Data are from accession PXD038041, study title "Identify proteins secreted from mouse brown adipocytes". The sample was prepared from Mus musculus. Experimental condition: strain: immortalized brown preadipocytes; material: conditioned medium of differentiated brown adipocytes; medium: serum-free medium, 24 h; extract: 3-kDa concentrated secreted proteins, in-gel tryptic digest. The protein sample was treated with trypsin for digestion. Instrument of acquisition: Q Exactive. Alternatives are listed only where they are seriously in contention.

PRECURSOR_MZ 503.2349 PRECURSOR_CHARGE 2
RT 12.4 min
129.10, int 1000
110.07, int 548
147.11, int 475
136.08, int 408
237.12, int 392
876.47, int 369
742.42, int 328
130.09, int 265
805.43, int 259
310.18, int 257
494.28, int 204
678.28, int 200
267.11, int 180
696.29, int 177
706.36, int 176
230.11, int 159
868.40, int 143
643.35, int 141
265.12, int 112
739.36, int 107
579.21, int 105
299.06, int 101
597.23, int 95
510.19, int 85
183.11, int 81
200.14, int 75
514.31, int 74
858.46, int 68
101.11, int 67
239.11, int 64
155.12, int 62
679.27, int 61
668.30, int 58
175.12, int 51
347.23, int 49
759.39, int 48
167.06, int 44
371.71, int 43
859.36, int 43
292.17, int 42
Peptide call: HENESVYK - high, 99%
PTMs: none
Monoisotopic mass: 1004.4563 Da
Matched intensity: 61%
Backbone bonds with an ion: 6 of 7
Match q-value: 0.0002
Protein's organism: Mus musculus
Peak identities: 147.11 y1 +K; 310.18 y2 +Y; 739.36 y6; 868.40 y7 +E; 267.11 b2 +HE; 510.19 b4 +NE; 597.23 b5 +S; 696.29 b6 +V; 859.36 b7 +Y; 129.10 y1-H2O; 130.09 y1-NH3; 292.17 y2-H2O; 579.21 b5-H2O; 678.28 b6-H2O; 679.27 b6-NH3; 239.11 a2; 668.30 a6; 101.11 K immonium; 110.07 H immonium; 136.08 Y immonium